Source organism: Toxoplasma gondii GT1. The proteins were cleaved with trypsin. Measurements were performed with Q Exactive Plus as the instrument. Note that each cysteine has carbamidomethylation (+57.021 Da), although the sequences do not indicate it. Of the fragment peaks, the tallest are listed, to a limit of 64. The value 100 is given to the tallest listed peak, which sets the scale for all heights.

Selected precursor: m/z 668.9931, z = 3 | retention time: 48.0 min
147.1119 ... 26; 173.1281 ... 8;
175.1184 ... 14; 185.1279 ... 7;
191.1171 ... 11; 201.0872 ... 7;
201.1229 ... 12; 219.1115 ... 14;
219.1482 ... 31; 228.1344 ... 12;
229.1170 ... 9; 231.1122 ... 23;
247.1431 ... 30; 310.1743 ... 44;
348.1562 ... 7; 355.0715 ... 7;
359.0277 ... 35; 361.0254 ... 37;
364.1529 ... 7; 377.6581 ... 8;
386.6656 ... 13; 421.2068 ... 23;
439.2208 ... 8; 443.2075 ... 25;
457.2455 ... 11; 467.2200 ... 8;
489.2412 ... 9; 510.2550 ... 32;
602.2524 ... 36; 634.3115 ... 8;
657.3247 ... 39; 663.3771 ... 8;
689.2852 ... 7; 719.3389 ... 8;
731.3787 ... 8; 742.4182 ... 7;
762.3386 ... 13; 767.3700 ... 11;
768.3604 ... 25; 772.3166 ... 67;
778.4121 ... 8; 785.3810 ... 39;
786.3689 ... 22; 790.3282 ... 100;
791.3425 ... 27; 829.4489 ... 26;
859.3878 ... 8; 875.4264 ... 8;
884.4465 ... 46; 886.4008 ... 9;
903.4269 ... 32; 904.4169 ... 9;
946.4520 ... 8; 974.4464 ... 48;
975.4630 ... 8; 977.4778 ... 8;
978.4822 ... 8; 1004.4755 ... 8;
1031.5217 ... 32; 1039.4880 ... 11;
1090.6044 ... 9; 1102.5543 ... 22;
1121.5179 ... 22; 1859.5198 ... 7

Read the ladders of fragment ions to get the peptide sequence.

Precursor neutral mass is 2003.957 Da (m/z 668.9931, charge state 3+).

y series read C-terminus first; origin at water plus a proton (19.018):
y1 147.1119: +128.0941 = K
y2 310.1743: +163.0624 = Y
y3 439.2208: +129.0465 = E
y4 510.2550: +71.0342 = A
y5 657.3247: +147.0697 = F
y6 785.3810: +128.0563 = Q
y7 884.4465: +99.0655 = V
y8 1031.5217: +147.0752 = F
y9 1102.5543: +71.0326 = A
Mass difference, last y ion to MH+: 902.41 = a gap that this step does not resolve

Stepping through the b ions from the N-terminus, beginning from a proton (1.007):
b ion 602.2524: +601.2451 = a gap that this step does not resolve
b ion 689.2852: +87.0328 = S
b ion 790.3282: +101.0430 = T
b ion 903.4269: +113.0987 = L/I
b ion 974.4464: +71.0195 = A
b ion 1121.5179: +147.0715 = F

These steps get as far as <601.2451>STLAFVQFAEYK, leaving the gaps open. Each L may be isoleucine.

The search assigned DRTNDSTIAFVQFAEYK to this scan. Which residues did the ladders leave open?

- DRTND: calculated 601.246, observed 601.2451
Calculated mass 2003.959 Da; observed 2003.957 Da.

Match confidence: 0.99
Fragment assignments: b7 790.3282, b7-H2O 772.3166, b9 974.4464, y7 884.4465, y2 310.1743, y6 785.3810, y5 657.3247, b5 602.2524, y8 1031.5217, y4 510.2550, b8 903.4269, internal FV-CO 219.1482, internal FV 247.1431, y1 147.1119, y6-NH3 768.3604, b8-H2O²⁺ 443.2075, y3-H2O 421.2068, b10 1121.5179, y9 1102.5543, internal AF 219.1115, a7 762.3386, b7-H2O²⁺ 386.6656, internal VQ 228.1344, internal AF-CO 191.1171, y6-H2O 767.3700, b8-NH3 886.4008, y3 439.2208, a9 946.4520, internal IA 185.1279, internal AE 201.0872, b6 689.2852, internal FAE 348.1562